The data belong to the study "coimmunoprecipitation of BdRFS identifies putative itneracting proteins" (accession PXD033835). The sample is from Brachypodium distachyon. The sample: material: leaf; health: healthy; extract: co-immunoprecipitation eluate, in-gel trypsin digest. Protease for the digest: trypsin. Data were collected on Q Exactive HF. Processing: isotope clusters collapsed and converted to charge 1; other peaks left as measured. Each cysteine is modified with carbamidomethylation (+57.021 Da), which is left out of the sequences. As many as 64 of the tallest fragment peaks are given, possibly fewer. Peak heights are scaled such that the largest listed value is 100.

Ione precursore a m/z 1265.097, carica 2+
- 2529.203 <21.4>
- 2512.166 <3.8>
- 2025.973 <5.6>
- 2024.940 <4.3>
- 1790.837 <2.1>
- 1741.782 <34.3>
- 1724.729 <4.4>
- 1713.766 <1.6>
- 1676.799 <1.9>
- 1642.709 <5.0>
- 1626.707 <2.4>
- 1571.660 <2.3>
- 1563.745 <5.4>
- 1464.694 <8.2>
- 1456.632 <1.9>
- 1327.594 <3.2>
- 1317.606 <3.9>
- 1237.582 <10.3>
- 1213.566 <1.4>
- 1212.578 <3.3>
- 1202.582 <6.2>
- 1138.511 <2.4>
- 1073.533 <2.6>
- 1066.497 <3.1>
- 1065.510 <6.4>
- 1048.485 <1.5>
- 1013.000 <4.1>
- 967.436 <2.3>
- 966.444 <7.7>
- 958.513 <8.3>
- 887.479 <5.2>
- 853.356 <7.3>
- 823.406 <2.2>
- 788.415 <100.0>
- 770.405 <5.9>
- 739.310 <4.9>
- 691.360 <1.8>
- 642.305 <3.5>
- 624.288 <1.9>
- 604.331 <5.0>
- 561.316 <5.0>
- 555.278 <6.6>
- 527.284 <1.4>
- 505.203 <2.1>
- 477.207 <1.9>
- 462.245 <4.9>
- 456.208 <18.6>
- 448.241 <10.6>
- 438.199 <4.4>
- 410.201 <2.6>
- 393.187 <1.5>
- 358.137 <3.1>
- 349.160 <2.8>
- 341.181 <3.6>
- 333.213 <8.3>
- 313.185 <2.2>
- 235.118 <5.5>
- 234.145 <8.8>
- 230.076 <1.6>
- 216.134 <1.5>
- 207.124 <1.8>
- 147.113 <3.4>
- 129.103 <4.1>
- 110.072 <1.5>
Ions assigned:
y1 +K	147.113
y2 +S	234.145
y3 +V	333.213
y4 +D	448.241
y6 +GV	604.331
y7 +S	691.360
y8 +P	788.415
y9 +V	887.479
y10 +A	958.513
y11 +D	1073.533
y12 +E	1202.582
y13 +D	1317.606
y14 +F	1464.694
y15 +V	1563.745
y19(2+)	1013.000
b2 +N(deam)N	230.076
b4 +AG	358.137
b5 +F	505.203
b7 +PH	739.310
b8 +N	853.356
b9 +I	966.444
b10 +V	1065.510
b11 +F	1212.578
b12 +D	1327.594
b13 +E	1456.632
b14 +D	1571.660
b15 +A	1642.709
b16 +V	1741.782
y1-18	129.103
y2-18	216.134
y8-18	770.405
b10-17	1048.485
b16-17	1724.729
a5	477.207
PH-28 internal	207.124
PH internal	235.118
VPSG internal	341.181
PHN internal	349.160
PSGVD internal	456.208
PHNI internal	462.245
PSGVDV internal	555.278
PHNIV internal	561.316
H immonium	110.072
Ranking: {"N(deam)NAGFPHNIVFDEDAVPSGVDVSK": "weak", "NN(deam)AGFPHNIVFDEDAVPSGVDVSK": "weak"}